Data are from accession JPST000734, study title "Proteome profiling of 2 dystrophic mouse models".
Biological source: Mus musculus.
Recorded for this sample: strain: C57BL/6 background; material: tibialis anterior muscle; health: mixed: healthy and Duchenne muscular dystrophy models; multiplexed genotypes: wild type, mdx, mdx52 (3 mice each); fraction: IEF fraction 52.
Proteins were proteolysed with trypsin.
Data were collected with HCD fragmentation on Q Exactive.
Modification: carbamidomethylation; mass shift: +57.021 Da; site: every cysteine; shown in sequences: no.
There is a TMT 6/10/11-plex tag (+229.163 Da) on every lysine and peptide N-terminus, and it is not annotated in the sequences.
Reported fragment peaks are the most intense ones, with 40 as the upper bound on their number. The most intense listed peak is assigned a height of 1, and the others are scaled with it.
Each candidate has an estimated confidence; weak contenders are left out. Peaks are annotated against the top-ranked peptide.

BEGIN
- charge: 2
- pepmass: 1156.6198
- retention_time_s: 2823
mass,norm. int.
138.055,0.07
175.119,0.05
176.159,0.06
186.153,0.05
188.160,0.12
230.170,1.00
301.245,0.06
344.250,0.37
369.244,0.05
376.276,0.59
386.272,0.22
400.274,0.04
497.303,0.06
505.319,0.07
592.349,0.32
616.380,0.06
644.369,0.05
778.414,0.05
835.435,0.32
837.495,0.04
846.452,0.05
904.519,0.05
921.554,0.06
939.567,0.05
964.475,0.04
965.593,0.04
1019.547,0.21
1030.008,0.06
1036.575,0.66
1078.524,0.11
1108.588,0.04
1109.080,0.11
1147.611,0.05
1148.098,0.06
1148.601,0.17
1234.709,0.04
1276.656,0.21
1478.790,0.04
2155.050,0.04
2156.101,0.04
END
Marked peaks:
ion	m/z
cleaved tag	230.170
b6	1036.575
y1	376.276
y6	835.435
y3	592.349
b1	386.272
y10	1276.656
b6-NH3	1019.547
precursor-NH3++ M+1	1148.601
y8	1078.524
y2	505.319
precursor-NH3++	1148.098
b5	921.554
b2-NH3	497.303
precursor-H2O++	1147.611
b3-NH3	644.369
b5-NH3	904.519
y5	778.414
y7	964.475
b8	1234.709
Top hit: RQFIFDVVNEGGESEK, very high, 99%
Modifications: only the fixed ones
Molecular formula: C97[13C]8H164N24[15N]2O32
Mass error: +1.6 ppm
Organism: Mus musculus
Measured neutral mass: 2311.225 Da
Residues whose order the peaks leave open: Q2-F5, G12-E13